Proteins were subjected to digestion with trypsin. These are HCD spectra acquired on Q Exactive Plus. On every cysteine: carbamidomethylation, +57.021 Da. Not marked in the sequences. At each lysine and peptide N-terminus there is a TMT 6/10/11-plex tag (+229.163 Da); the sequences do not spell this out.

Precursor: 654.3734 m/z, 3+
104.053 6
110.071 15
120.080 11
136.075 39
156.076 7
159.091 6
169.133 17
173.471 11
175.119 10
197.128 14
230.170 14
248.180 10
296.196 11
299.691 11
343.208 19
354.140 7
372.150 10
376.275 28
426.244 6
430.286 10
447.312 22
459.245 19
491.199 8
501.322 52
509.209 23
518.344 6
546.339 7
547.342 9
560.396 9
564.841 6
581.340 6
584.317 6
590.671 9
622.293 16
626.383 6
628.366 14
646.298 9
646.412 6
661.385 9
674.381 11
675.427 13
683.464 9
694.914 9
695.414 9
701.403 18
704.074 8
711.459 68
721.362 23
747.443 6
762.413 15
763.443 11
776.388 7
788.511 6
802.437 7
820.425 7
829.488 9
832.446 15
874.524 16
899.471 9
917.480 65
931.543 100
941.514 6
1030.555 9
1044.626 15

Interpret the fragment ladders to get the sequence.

Precursor: m/z 654.3734; charge: 3+; neutral mass: 1960.098 Da.

y ions, from the C-terminus, starting at water plus a proton (19.018):
y1 156.076: +137.058 = H
y3 372.150: +216.074 = a gap (could be D + T, or E + S, in either order)
y4 509.209: +137.059 = H
y5 622.293: +113.084 = L/I
y6 721.362: +99.069 = V
y7 820.425: +99.063 = V
y8 917.480: +97.055 = P
Gap from the last y ion to MH+: 1043.63 = an open gap

b series, reading in from the N-terminus, initial value a proton (1.007):
b2 430.286: +429.279 = a gap (could be L/I + S, or T + V, after taking off the terminal +229.16, in either order)
b3 501.322: +71.036 = A
b5 711.459: +210.137 = a gap (could be L/I + P, in either order)
b6 874.524: +163.065 = Y
b7 931.543: +57.019 = G
b8 1044.626: +113.083 = L/I

Sequence with mass gaps: {429.279}A{210.137}YGLPVVLH{216.074}H. L is written for L/I.

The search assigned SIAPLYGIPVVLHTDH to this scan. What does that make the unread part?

(+229.16)-SI weighs 429.279, for the gap of 429.279.
PL weighs 210.137, for the gap of 210.137.
TD weighs 216.075, for the gap of 216.074.
The peptide's calculated mass is 1960.098 Da.

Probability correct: 99%
Peak identities:
- y1+, 156.08
- y3+, 372.15
- y4+, 509.21
- y5+, 622.29
- y6+, 721.36
- y7+, 820.43
- y8+, 917.48
- y8++, 459.25
- b2+, 430.29
- b3+, 501.32
- b5+, 711.46
- b6+, 874.52
- b7+, 931.54
- b8+, 1044.63
- y3-H2O+, 354.14
- y4-H2O+, 491.20
- y8-H2O+, 899.47
- a5+, 683.46
- internal-PV-CO, 169.13
- internal-PV, 197.13
- internal-PVV, 296.20
- internal-PVVLH, 546.34
- immonium H, 110.07
- immonium Y, 136.08
- whole tag, 230.17